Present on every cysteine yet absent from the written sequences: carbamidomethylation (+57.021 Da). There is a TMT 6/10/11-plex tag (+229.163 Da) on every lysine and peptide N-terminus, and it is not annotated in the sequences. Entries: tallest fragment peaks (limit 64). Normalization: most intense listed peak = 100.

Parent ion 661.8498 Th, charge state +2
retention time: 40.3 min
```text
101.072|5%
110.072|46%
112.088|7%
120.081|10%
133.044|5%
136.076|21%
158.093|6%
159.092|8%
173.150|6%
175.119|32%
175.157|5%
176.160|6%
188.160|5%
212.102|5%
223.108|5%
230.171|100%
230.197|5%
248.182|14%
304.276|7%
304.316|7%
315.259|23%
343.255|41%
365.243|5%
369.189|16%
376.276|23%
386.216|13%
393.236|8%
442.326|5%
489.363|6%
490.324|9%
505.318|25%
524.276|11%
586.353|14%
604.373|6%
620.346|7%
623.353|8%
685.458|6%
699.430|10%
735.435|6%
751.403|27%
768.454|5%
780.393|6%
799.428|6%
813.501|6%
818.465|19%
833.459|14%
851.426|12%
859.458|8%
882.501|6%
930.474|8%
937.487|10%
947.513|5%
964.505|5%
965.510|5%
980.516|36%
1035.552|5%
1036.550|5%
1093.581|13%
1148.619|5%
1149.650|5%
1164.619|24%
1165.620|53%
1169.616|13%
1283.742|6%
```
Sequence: YMVQWPGGR (0.99)
PTMs: only the fixed ones
Molecular formula: C58[13C]4H92N15[15N]O14S
Backbone bonds with an ion: 6 of 8
Observed mass: 1321.685 Da
Order not shown by the fragments: P6-G8
Assigned peaks:
| m/z | ion |
|---|---|
| 175.119 | y1 |
| 386.216 | y4 |
| 799.428 | y7 |
| 930.474 | y8 |
| 393.236 | b1 |
| 524.276 | b2 |
| 623.353 | b3 |
| 751.403 | b4 |
| 937.487 | b5 |
| 158.093 | y1-NH3 |
| 369.189 | y4-NH3 |
| 365.243 | a1 |
| 212.102 | int(PGG) |
| 101.072 | imm. Q |
| 112.088 | imm. R-NH3 |
| 136.076 | imm. Y |
| 159.092 | imm. W |
| 230.171 | intact tag |

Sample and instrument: Biological source: Rattus norvegicus. Sample details: material: adenohypophysis; multiplexed conditions: negative control and GnRH (gonadorelin) treated. Proteolysis: trypsin. Tandem mass spectra were obtained on Q Exactive HF by means of HCD fragmentation.